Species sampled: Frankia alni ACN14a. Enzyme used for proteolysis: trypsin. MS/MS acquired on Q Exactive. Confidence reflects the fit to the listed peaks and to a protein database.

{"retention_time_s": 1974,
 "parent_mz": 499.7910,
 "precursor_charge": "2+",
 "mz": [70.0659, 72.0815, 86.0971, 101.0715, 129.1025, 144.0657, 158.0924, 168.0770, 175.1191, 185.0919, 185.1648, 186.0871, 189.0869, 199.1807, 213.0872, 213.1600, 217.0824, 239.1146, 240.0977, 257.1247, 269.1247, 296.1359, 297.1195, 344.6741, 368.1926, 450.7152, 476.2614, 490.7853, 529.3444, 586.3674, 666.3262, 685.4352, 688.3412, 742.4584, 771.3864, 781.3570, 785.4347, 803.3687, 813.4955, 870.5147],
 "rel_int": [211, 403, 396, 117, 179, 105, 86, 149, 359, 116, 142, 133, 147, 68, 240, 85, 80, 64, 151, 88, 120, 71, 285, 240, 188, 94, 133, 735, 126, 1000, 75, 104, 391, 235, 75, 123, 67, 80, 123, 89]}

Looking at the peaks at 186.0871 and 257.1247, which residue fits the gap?
With a residue mass of 71.0371, alanine (A) matches the gap of 71.0376.

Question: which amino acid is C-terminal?
Arginine [R].

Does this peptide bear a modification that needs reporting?
No, none to report.

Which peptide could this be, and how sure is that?
1. QGAGVGGALLR: very high, 99%

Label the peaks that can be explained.
- 175.1191: y1+ +R
- 529.3444: y5+
- 586.3674: y6+ +G
- 685.4352: y7+ +V
- 742.4584: y8+ +G
- 813.4955: y9+ +A
- 870.5147: y10+ +G
- 186.0871: b2+ +QG
- 257.1247: b3+ +A
- 168.0770: b2-H2O+
- 239.1146: b3-H2O+
- 240.0977: b3-NH3+
- 296.1359: b4-H2O+
- 297.1195: b4-NH3+
- 101.0715: a1+
- 158.0924: a2+
- 490.7853: prec-H2O++
- 72.0815: imm(V)
- 86.0971: imm(L/I)

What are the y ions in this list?
y1, y5, y6, y7, y8, y9 and y10.

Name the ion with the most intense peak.
The peak at m/z 586.3674 is assigned to y6+, which represents the last 6 residues (GGALLR), charge 1+.

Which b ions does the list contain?
b2 and b3.

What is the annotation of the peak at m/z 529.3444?
The signal at m/z 529.3444 is annotated y5+: the last 5 residues (GALLR), charge 1+.